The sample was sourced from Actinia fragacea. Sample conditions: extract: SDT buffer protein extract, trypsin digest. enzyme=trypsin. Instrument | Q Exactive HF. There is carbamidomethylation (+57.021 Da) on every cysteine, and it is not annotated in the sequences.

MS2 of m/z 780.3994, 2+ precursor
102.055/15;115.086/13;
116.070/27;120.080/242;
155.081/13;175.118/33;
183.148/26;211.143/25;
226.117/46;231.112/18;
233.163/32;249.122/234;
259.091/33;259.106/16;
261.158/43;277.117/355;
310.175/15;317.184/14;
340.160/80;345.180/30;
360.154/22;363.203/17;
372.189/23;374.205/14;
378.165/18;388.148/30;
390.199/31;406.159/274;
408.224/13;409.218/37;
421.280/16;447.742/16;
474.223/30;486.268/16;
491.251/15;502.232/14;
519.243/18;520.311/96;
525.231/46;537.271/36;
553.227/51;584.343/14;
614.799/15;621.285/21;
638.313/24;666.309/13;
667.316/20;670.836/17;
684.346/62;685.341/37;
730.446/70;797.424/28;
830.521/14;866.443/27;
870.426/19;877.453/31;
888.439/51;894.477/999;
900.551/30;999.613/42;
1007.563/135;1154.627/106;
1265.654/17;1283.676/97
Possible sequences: {"FEEFLPIFQSFR": "99%"}
Precursor mass error: +1.4 ppm
Matched intensity: 79%
Bond coverage: 9 of 11
Measured neutral mass: 1558.784 Da
Termini: one end was not made by the enzyme
Order taken from the database: F1-E2, S10-F11
Interpreted peaks: 175.118 y1+; 409.218 y3+; 537.271 y4+; 684.346 y5+; 797.424 y6+; 894.477 y7+; 447.742 y7++; 1007.563 y8+; 1154.627 y9+; 1283.676 y10+; 277.117 b2+; 406.159 b3+; 553.227 b4+; 666.309 b5+; 667.316 y5-NH3+; 877.453 y7-NH3+; 1265.654 y10-H2O+; 259.106 b2-H2O+; 388.148 b3-H2O+; 249.122 a2+; 378.165 a3+; 525.231 a4+; 638.313 a5+; 183.148 internal LP-CO; 211.143 internal LP; 233.163 internal FL-CO; 259.091 internal EE; 261.158 internal FL; 372.189 internal EFL-H2O; 390.199 internal EFL; 486.268 internal PIFQ; 519.243 internal EEFL; 102.055 immonium E; 120.080 immonium F